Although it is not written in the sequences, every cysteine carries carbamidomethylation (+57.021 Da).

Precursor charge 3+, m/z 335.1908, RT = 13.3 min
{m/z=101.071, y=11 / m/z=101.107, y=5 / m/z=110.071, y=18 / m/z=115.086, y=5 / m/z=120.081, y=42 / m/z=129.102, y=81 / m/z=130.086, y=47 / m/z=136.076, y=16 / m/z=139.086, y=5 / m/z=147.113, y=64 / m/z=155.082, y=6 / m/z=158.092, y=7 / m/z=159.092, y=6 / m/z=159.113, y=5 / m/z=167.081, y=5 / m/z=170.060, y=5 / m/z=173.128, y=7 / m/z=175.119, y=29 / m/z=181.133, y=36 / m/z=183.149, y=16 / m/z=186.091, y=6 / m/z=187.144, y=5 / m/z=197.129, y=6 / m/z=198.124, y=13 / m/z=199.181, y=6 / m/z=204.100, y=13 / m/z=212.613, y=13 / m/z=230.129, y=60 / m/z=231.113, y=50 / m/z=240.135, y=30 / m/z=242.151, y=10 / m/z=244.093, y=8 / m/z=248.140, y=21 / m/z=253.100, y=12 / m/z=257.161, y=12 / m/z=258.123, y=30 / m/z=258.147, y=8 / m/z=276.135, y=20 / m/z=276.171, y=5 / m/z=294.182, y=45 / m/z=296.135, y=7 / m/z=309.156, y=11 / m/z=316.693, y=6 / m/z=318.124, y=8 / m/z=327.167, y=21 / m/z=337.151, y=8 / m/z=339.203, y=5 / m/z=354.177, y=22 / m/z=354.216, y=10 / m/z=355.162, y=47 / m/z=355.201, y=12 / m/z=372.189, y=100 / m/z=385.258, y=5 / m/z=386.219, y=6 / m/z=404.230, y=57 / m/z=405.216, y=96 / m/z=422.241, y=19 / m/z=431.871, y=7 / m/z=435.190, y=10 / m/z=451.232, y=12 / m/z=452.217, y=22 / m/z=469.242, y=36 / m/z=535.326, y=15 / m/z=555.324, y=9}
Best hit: KENPLQFK (confidence 0.99)
PTMs: none; Chemical formula: C46H74N12O13; Precursor error: +0.7 ppm; Explained intensity: 62%; Bond coverage: 6 of 7; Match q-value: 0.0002
What each peak is: 147.113 y1+ | 294.182 y2+ | 422.241 y3+ | 535.326 y4+ | 316.693 y5++ | 258.147 b2+ | 372.189 b3+ | 469.242 b4+ | 129.102 y1-H2O+ | 130.086 y1-NH3+ | 276.171 y2-H2O+ | 404.230 y3-H2O+ | 405.216 y3-NH3+ | 240.135 b2-H2O+ | 354.177 b3-H2O+ | 355.162 b3-NH3+ | 451.232 b4-H2O+ | 452.217 b4-NH3+ | 101.107 a1+ | 242.151 LQ internal | 244.093 EN internal | 248.140 QF-CO internal | 276.135 QF internal | 339.203 PLQ internal | 101.071 Q immonium | 120.081 F immonium

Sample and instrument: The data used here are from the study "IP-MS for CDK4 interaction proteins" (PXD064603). Species of origin: Homo sapiens. Sample conditions: strain: HEK-293T; material: cells; genotype: Flag-CDK4 overexpression; treatment: anti-Flag immunoprecipitation; time: 48 h after transfection; extract: Flag M2-agarose pull-down, SDS-PAGE. The digest was prepared with trypsin. Fragmentation was carried out by HCD, with Orbitrap Fusion Lumos as the instrument.